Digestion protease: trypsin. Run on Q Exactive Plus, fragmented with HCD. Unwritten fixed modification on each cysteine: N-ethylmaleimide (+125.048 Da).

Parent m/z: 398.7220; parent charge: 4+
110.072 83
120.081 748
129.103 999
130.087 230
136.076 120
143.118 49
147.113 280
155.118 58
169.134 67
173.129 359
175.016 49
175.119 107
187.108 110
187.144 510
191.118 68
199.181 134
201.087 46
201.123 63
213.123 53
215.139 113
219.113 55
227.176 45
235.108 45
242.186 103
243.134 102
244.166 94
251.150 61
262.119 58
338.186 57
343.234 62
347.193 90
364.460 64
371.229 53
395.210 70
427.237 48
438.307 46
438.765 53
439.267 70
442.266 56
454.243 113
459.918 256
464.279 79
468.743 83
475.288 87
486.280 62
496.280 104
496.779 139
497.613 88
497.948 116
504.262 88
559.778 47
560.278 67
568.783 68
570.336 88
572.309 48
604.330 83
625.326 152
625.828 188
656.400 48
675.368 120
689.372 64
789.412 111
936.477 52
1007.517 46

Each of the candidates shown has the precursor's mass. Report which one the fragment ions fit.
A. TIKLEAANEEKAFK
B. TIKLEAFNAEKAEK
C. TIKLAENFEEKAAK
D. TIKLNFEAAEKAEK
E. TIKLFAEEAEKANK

Which one? B, TIKLEAFNAEKAEK. Matching the b and y ions to the spectrum gives 13 for A, 20 for B, 13 for C, 13 for D and 10 for E.

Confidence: 0.99
Peaks accounted for:
| m/z | ion |
|---|---|
| 129.103 | y1-18 |
| 120.081 | Imm-F |
| 187.144 | a2 |
| 147.113 | y1 |
| 459.918 | y12(3+) |
| 130.087 | y1-17 |
| 625.828 | y11(2+)+i |
| 625.326 | y11(2+) |
| 675.368 | y6 |
| 497.948 | y13(3+)+i |
| 215.139 | b2 |
| 789.412 | y7 |
| 242.186 | IK internal |
| 243.134 | LE internal |
| 347.193 | y3 |
| 497.613 | y13(3+) |
| 504.262 | y9(2+) |
| 475.288 | y4 |
| 468.743 | y8(2+) |
| 604.330 | y5 |
| 395.210 | y7(2+) |
| 568.783 | y10(2+) |
| 191.118 | AF-28 internal |
| 689.372 | y12(2+) |
| 343.234 | b3 |
| 262.119 | FN internal |
| 338.186 | y6(2+) |
| 442.266 | KLEA internal |
| 219.113 | AF internal |
| 371.229 | KLE internal |
| 936.477 | y8 |
| 656.400 | b6 |
| 559.778 | y10-18(2+) |
| 1007.517 | y9 |
| 438.307 | b4-18 |
| 201.087 | EA internal |